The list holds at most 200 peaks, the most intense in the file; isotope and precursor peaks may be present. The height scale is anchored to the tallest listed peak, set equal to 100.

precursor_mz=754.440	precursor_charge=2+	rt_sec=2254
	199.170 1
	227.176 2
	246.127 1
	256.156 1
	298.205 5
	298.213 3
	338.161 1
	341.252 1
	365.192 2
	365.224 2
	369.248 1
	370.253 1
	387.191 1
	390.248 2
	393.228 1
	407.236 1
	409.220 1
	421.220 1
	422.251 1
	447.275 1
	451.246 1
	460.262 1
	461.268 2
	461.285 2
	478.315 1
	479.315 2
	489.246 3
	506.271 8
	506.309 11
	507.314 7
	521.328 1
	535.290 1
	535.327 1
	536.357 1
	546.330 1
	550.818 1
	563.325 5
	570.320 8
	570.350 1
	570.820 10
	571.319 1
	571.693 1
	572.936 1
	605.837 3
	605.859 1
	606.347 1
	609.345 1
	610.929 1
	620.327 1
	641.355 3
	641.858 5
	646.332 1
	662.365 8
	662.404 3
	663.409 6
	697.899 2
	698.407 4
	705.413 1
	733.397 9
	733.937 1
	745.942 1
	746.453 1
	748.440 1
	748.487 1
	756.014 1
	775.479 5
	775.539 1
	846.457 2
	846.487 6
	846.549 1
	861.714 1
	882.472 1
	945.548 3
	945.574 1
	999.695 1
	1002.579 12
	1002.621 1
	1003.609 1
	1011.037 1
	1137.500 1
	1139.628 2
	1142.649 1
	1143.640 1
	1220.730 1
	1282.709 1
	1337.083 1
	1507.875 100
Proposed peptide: ILAAHGVIAGVPFSR
How sure: 99%
Mods: none; Calculated mass: 1506.8671 Da; Intensity explained: 76%; Bonds covered: 11 of 14; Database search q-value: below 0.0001; Taxon: Caulobacter vibrioides; Precursor neutral mass: 1506.865 Da; Cleavage: one end was not made by the enzyme; Residues the ladder does not order: G10-V11, F13-R15
Fragment assignments: 409.220 is y3 +FSR, 506.271 is y4 +P, 662.365 is y6 +GV, 733.397 is y7 +A, 846.487 is y8 +I, 945.548 is y9 +V, 1002.579 is y10 +G, 1139.628 is y11 +H, 570.320 is y11(2+), 605.837 is y12(2+) +A, 641.355 is y13(2+) +A, 697.899 is y14(2+) +L, 227.176 is b2 +IL, 298.213 is b3 +A, 369.248 is b4 +A, 506.309 is b5 +H, 563.325 is b6 +G, 662.404 is b7 +V, 775.479 is b8 +I, 1002.621 is b11 +AGV, 489.246 is y4-NH3, 341.252 is a4, 478.315 is a5, 1507.875 is precursor, 365.192 is internal AHGV, 407.236 is internal HGVI, 507.314 is b5 iso1, 570.820 is y11(2+) iso1, 571.319 is y11(2+) iso2

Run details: The sample comes from Caulobacter vibrioides NA1000. The sample: strain: NA1000; medium: PYE. The digest was prepared with trypsin. Measurements were performed with timsTOF Pro as the instrument.